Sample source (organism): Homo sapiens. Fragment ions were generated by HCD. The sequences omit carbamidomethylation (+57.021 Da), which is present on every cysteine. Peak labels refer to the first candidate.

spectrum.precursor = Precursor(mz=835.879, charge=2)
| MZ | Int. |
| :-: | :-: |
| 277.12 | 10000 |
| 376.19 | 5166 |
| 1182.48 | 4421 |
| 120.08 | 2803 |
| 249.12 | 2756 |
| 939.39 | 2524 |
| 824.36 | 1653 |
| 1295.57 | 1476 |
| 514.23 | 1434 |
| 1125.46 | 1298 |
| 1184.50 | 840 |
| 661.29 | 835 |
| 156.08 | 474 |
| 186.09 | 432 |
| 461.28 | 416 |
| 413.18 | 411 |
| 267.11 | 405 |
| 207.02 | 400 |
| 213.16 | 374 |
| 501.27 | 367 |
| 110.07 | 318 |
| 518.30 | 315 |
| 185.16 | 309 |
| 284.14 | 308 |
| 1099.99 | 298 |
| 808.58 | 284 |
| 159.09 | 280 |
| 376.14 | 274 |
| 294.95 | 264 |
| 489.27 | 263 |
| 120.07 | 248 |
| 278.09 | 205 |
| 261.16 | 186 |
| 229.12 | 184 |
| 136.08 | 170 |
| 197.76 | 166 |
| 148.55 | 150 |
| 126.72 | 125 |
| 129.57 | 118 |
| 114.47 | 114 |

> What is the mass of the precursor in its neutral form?
The neutral mass is 1669.743 Da, from (m/z − 1.00728) × 2.

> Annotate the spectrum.
110.07 -> imm H; 120.08 -> imm F; 136.08 -> imm Y; 156.08 -> y1+; 159.09 -> imm W; 185.16 -> int(VL-CO); 213.16 -> int(VL); 249.12 -> a2+; 267.11 -> y2-NH3+; 277.12 -> b2+; 284.14 -> y2+; 376.19 -> b3+; 413.18 -> y3+; 461.28 -> a4+; 489.27 -> b4+; 514.23 -> y4+; 661.29 -> y5+; 824.36 -> y6+; 939.39 -> y7+; 1125.46 -> y8+; 1182.48 -> y9+; 1295.57 -> y10+

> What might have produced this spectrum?
FEVLGWDYFTEQH
Probability: 99%

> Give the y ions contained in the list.
y1, y2, y3, y4, y5, y6, y7, y8, y9 and y10.

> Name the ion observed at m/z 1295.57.
Ion y10+ is the peak at m/z 1295.57: the last 10 residues (LGWDYFTEQH), charge 1+.

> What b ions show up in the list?
b2, b3 and b4.

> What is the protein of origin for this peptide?
Chondroitin sulfate glucuronyltransferase (CHPF2, Q9P2E5), residues 370 to 382.